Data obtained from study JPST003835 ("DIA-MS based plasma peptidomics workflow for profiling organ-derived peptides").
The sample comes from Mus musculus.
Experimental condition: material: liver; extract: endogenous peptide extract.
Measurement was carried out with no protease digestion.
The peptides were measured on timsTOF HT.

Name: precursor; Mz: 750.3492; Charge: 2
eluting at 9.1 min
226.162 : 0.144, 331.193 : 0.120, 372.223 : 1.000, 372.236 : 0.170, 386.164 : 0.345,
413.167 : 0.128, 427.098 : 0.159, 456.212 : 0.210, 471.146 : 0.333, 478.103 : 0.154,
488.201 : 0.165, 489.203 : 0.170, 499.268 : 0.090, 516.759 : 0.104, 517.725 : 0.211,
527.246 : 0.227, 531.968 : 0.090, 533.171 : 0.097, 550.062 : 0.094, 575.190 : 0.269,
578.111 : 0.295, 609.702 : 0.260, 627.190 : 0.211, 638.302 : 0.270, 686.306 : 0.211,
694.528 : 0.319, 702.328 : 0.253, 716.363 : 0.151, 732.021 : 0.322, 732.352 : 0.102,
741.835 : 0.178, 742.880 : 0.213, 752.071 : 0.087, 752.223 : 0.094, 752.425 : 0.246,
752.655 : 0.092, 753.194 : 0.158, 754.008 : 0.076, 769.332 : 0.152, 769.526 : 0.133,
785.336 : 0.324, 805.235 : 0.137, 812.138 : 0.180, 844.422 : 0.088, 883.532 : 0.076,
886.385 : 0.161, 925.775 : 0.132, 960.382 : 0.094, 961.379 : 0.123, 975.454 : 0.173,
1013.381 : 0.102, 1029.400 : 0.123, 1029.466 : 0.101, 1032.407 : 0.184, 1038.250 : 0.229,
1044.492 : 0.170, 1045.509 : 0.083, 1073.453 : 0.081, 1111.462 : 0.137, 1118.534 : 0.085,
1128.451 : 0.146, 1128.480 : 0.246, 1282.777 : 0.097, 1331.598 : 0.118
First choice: PASEAAEEEDVPKQ
ID confidence: good, 90%
Mods: none; Elemental formula: C62H98N16O27; Error: +3.4 ppm; Explained intensity: 23%; Backbone bonds with an ion: 6 of 13; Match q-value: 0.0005; Species: Mus musculus; Precursor neutral mass: 1498.684 Da; Residues whose order the peaks leave open: P1-A2, S3-A5, E9-D10, P12-Q14
Explained peaks:
y3: 372.223
b8: 785.336
b11: 1128.480
b6: 527.246
b5: 456.212
p-NH3++: 741.835
y9: 1044.492
b10: 1029.400
y12: 1331.598